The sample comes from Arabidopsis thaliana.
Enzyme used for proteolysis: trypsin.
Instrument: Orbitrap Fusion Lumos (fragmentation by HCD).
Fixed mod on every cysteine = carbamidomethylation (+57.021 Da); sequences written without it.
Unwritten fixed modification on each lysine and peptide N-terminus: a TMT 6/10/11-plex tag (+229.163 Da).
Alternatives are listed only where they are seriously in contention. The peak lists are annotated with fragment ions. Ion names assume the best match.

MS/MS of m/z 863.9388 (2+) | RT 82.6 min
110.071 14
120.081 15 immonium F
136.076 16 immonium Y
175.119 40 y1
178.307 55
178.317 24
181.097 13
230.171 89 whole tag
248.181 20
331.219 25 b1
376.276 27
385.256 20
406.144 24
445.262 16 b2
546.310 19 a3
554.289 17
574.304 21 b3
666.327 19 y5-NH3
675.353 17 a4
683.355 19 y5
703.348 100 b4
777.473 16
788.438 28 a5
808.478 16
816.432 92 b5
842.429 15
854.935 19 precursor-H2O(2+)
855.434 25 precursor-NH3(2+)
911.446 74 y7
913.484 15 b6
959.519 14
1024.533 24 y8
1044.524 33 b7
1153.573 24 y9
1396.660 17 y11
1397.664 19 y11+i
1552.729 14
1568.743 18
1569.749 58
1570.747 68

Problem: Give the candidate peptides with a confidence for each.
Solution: {"TNEEIPMPTYFR": 0.99}